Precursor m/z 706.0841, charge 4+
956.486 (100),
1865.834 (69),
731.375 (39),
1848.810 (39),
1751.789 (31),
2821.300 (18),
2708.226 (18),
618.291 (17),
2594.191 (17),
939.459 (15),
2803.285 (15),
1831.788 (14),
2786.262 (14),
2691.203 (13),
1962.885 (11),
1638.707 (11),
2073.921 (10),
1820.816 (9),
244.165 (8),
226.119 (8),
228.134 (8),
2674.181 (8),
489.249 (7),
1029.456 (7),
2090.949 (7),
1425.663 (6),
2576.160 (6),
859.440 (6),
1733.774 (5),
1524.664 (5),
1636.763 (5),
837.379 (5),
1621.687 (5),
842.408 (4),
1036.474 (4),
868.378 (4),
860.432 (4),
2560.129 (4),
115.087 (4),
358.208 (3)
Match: INNTDKNNN[Deamidated]GKPNPNDNPQLEMNPK [65%]; else INNTDKN[Deamidated]NNGKPNPNDNPQLEMNPK [10%]; else INN[Deamidated]TDKNNNGKPNPNDNPQLEMNPK [10%]; else INNTDKNN[Deamidated]NGKPNPNDNPQLEMNPK [10%]
These differ only in where the modification sits.
Observed mass: 2820.307 Da
Assignments (top candidate): 244.165 [y2 +PK] | 358.208 [y3 +N] | 489.249 [y4 +M] | 618.291 [y5 +E] | 731.375 [y6 +L] | 859.440 [y7 +Q] | 956.486 [y8 +P] | 2594.191 [y23] | 2708.226 [y24 +N] | 228.134 [b2 +IN] | 1029.456 [b9] | 1425.663 [b13] | 1636.763 [b15 +PN] | 1751.789 [b16 +D] | 1865.834 [b17 +N] | 1962.885 [b18 +P] | 2090.949 [b19 +Q] | 842.408 [y7-NH3] | 939.459 [y8-NH3] | 2576.160 [y23-H2O] | 2691.203 [y24-NH3] | 1733.774 [b16-H2O] | 1848.810 [b17-NH3] | 2073.921 [b19-NH3] | 2560.129 [b23-H2O] | 2821.300 [precursor] | 226.119 [internal-PQ]

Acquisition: Sampled organism(s): Exaiptasia diaphana. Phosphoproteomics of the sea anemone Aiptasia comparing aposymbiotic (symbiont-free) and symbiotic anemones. The sample: material: whole anemones; extract: TiO2 phosphopeptide enrichment after high pH fractionation. Proteolysis was carried out with trypsin. The peak lists were processed by MaxQuant, which moves fragments of known charge to their 1+ m/z.